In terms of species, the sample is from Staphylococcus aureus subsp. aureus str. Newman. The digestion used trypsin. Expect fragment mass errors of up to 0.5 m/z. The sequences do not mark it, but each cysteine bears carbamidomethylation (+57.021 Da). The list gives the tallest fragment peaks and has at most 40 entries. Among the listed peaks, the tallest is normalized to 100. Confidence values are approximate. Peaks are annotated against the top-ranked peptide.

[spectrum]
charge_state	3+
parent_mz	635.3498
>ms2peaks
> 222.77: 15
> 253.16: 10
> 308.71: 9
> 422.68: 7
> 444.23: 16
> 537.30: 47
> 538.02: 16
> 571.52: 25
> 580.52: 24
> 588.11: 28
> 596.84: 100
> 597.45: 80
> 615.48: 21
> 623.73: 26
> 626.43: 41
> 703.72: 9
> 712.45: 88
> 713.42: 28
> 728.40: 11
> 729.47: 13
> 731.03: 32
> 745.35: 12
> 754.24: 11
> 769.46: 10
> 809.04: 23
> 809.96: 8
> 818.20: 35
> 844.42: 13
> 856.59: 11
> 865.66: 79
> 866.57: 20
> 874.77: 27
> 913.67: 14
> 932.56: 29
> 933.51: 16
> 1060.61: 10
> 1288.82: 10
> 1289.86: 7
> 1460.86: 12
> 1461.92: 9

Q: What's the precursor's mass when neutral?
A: 1903.028 Da, which is the difference m/z − 1.00728 multiplied by 3.

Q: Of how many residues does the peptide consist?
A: Number of residues: 16.

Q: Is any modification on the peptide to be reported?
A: No, none to report.

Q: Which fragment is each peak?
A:
y3+ +LRR 444.23
y3++ 222.77
y5++ +GD 308.71
y6+ +E 745.35
y7+ +V 844.42
y7++ 422.68
y10++ +GYK 596.84
y12++ +VD 703.72
y14++ +EV 818.20
b5+ 597.45
b6+ +D 712.45
b7+ +G 769.46
b8+ +Y 932.56
b9+ +K 1060.61
b10++ +V 580.52
b11+ +E 1288.82
b13+ +GD 1460.86
b13++ 731.03
b15++ +LR 865.66
y6-NH3+ 728.40
y14-H2O++ 809.04
b2-NH3+ 253.16
b15-H2O++ 856.59
b6+ isotope 713.42
b8+ isotope 933.51
b11+ isotope 1289.86
b13+ isotope 1461.92

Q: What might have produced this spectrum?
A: {"IREVVDGYKVEGDLRR": "high, 99%"}

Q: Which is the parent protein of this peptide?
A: Small ribosomal subunit protein uS13 (rpsM, A6QJ68), residues 56 to 71.

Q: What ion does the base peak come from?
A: The peak at m/z 596.84 is y10++: the last 10 residues (GYKVEGDLRR), charge 2+.